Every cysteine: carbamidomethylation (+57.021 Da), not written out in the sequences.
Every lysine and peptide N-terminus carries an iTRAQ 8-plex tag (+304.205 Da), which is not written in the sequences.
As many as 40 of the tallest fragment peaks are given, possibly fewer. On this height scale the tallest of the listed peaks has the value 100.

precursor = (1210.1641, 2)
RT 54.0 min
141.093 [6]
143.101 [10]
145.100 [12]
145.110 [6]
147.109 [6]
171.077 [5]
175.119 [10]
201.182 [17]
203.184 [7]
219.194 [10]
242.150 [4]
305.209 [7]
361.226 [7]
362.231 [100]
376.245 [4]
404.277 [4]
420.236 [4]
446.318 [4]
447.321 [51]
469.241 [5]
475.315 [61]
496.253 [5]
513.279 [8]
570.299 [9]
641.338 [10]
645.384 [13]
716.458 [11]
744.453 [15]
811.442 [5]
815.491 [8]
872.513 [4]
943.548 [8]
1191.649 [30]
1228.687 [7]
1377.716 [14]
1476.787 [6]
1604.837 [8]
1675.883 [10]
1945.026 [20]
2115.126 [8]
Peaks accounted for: 175.119 (y1); 513.279 (y5); 570.299 (y6); 641.338 (y7); 811.442 (y9); 1191.649 (y13); 1377.716 (y15); 1476.787 (y16); 1604.837 (y18); 1675.883 (y19); 1945.026 (y22); 362.231 (b1); 475.315 (b2); 645.384 (b4); 744.453 (b5); 815.491 (b6); 872.513 (b7); 943.548 (b8); 1228.687 (b11); 496.253 (y5-NH3); 447.321 (a2); 716.458 (a5); 171.077 (internal P(+15.99)G); 242.150 (internal GIA); 469.241 (internal P(+15.99)GVAGA)
Candidate: GLP(+15.99)GVAGAVGEP(+15.99)GPLGIAGPP(+15.99)GAR (prob. 0.65) or another sequence or form (prob. 0.35)
Observed mass: 2418.314 Da

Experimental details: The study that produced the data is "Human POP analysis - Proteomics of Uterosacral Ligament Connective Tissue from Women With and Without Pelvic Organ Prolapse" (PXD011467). Source species: Homo sapiens. Proteolytic enzyme: trypsin. MS used: Q Exactive.